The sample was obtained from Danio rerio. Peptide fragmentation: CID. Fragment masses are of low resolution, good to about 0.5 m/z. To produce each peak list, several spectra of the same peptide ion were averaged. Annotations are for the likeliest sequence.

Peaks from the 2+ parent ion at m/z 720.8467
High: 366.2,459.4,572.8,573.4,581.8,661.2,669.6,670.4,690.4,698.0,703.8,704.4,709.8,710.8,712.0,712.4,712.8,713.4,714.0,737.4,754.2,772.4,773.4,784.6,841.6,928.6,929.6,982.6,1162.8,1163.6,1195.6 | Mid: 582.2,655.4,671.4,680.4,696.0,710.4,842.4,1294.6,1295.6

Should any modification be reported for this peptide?
Yes, the peptide is modified: oxidation on M4.

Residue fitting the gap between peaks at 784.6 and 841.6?
They sit 57.0 apart, and that matches glycine (G) (residue mass 57.0).

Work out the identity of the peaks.
366.2 (b3), 459.4 (y4), 581.8 (y11 2+), 655.4 (y12 2+), 669.6 (y6), 670.4 (y6 13C), 712.0 (precursor-H2O 2+), 772.4 (b7), 784.6 (y7), 841.6 (y8), 842.4 (y8 13C), 928.6 (y9), 982.6 (b9), 1162.8 (y11), 1195.6 (b11), 1294.6 (b12), 1295.6 (b12 13C)

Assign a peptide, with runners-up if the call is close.
1. MFSM[Oxidation]SGDPINVVK, very high

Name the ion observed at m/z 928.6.
You are looking at y9 at m/z 928.6, which corresponds to the last 9 residues (SGDPINVVK), charge 1+.

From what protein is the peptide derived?
Microsomal triglyceride transfer protein large subunit (mttp, A0A0R4IVV0), residues 715 to 727.

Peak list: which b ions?
b3, b7, b9, b11 and b12.